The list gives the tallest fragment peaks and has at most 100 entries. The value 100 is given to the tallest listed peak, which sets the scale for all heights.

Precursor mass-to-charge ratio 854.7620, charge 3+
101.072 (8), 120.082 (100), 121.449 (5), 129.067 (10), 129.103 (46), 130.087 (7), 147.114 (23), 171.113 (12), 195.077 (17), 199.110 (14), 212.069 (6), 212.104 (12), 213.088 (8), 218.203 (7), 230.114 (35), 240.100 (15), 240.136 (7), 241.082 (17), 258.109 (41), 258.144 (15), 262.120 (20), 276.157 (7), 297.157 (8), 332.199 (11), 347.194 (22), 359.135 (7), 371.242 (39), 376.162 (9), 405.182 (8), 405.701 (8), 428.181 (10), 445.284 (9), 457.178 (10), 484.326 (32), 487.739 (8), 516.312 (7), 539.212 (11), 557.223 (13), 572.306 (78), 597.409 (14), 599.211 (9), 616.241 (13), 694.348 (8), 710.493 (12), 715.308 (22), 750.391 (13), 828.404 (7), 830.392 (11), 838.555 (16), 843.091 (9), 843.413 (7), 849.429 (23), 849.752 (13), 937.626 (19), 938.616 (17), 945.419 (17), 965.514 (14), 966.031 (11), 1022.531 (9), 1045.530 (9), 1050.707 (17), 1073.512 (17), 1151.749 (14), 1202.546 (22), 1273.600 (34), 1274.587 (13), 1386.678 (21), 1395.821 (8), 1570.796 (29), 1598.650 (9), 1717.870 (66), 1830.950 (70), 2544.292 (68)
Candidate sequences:
- QEFNNVLFALLAEKDEEPQAEK (prob. 0.99)
PTMs: none; Elemental formula: C114H176N28O39; Calculated mass: 2561.2649 Da; Mass error: -0.3 ppm; Bonds covered: 18 of 21; Source protein: Uncharacterized protein YccF (yccF, O34478); Protein positions: 221-242; Precursor neutral mass: 2561.264 Da; Order not fixed by the main ion series: Q1-E2, P18-Q19
Peak annotations:
120.082,immonium F
572.306,y5
1830.950,y16
1717.870,y15
129.103,y1-18
258.109,b2
230.114,a2
1273.600,y11
1570.796,y14
147.114,y1
347.194,y3
715.308,b6-17
1202.546,y10
1386.678,y12
262.120,internal FN
241.082,b2-17
1073.512,y9
945.419,y8
258.144,y2-18
240.100,b2-18
965.514,y17^2
616.241,b5-17
750.391,y13^2
332.199,internal LFA
830.392,y7
376.162,internal FNN
1022.531,y18^2
445.284,internal LFAL
101.072,a1
405.182,b3
297.157,internal PQA
130.087,y1-17
276.157,y2

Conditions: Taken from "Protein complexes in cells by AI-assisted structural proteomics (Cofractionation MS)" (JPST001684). The sample was taken from Bacillus subtilis subsp. subtilis str. 168. Sample conditions: strain: 168. Enzyme: trypsin. Which instrument? Q Exactive.